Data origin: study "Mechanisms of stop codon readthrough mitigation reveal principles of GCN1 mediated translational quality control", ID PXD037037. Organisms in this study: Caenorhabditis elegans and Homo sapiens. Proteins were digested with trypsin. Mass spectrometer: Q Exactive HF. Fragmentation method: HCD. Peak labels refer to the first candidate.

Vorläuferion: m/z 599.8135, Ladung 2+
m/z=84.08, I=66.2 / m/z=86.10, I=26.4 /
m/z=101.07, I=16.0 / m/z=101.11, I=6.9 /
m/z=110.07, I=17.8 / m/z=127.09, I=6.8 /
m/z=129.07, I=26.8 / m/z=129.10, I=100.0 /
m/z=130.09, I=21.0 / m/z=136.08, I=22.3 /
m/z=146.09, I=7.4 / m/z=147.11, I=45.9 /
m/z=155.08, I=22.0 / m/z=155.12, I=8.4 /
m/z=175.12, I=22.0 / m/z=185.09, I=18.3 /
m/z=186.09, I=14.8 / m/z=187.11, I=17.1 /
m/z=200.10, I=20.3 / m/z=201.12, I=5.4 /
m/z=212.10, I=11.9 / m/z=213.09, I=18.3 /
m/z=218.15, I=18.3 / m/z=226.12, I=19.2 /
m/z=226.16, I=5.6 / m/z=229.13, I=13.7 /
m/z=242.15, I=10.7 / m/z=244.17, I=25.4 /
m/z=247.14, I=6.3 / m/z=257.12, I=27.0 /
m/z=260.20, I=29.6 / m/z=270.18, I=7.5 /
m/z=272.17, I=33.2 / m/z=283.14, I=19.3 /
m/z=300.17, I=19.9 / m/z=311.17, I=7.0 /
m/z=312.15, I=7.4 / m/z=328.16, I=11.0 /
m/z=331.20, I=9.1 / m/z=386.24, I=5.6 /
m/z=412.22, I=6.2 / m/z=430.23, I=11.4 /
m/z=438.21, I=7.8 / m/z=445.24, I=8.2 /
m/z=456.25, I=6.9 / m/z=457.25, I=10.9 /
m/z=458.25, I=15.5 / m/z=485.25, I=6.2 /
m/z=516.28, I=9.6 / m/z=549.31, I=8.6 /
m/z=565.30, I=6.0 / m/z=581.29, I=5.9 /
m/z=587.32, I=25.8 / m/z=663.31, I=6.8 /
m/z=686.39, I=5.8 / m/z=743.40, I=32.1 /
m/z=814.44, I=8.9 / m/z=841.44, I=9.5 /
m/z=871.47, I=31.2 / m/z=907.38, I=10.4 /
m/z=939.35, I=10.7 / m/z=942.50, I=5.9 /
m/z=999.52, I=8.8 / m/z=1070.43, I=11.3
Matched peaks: {"84.08": "imm. K-NH3", "101.07": "a2+", "101.11": "imm. K", "129.07": "b2+", "129.10": "y1-H2O+", "130.09": "y1-NH3+", "147.11": "y1+", "186.09": "GAG internal", "200.10": "b3+", "226.16": "y2-H2O+", "229.13": "a4+", "242.15": "VAA internal", "244.17": "y2+", "257.12": "b4+", "300.17": "a5+", "328.16": "b5+", "331.20": "y3+", "438.21": "b7-H2O+", "445.24": "y4+", "516.28": "y5+", "587.32": "y6+", "686.39": "y7+", "743.40": "y8+", "814.44": "y9+", "871.47": "y10+", "942.50": "y11+", "999.52": "y12+"}
Plausible peptides:
1) GAAGAGAGVAANSPK (prob. 0.99)
Mods: none
Calculated monoisotopic mass: 1197.6102 Da
Error: +1.9 ppm
Bonds covered: 13 of 14
Protein: Uncharacterized protein (CELE_F36H12.4, O76717)
Taxon: Caenorhabditis elegans
Neutral mass: 1197.612 Da